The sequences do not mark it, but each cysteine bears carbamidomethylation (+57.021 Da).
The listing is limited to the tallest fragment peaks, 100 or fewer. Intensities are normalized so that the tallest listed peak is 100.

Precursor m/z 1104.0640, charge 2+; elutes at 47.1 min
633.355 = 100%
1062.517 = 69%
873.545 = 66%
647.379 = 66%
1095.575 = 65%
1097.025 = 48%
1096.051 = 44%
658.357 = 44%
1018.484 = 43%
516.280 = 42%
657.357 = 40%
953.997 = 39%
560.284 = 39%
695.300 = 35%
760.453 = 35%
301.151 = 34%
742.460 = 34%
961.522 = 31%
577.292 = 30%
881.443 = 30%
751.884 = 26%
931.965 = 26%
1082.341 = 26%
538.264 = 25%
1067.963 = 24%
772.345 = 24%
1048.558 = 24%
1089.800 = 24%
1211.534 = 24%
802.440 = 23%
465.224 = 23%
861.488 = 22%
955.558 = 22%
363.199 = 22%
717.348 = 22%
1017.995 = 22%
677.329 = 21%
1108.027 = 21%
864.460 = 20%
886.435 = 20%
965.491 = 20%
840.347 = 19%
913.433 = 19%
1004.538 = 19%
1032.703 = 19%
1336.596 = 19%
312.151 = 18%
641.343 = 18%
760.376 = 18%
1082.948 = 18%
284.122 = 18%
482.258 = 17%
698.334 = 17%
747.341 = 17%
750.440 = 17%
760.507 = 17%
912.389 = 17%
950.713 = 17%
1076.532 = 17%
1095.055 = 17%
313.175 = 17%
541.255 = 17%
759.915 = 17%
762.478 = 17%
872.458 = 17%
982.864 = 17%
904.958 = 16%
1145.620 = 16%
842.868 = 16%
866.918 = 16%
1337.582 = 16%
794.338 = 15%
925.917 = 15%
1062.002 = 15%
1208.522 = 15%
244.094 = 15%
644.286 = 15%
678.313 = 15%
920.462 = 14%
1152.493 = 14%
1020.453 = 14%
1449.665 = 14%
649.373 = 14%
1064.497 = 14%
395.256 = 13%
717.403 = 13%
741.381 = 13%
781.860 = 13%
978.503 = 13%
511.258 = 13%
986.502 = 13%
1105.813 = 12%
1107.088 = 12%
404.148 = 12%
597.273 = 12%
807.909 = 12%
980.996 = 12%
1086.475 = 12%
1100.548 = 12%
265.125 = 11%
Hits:
1. NSVKEVFDLIEQDIIEGMK (0.90)
Modified residues: none
Chemical formula: C97H159N23O33S
Error: -2.6 ppm
Explained intensity: 17%
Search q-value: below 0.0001
Stretches of unproven order: N1-V3, K4-V6, F7-I10, E11-I14, E16-G17, M18-K19
Interpreted peaks:
- 284.122: b3-NH3
- 301.151: b3
- 541.255: b5-NH3
- 560.284: y5-NH3
- 577.292: y5
- 657.357: b6
- 872.458: b15^2
- 881.443: y15-NH3^2
- 953.997: y16^2
- 965.491: b17^2
- 1062.517: y9
- 1095.055: parent-H2O^2
- 1145.620: b10
Probably co-isolated: SFISVLILQGMINDPSTDMK [z=2] - b6 647.379, y6 678.313, b8 873.545, y11 1208.522, y12 1336.596, y13 1449.665

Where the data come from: Source species: Flavobacterium sp. F52. Experimental condition: strain: DSM2064 (UW101); material: whole cells; medium: minimal A medium with glucose. The peptides result from digestion with trypsin. Acquisition instrument: Orbitrap Fusion.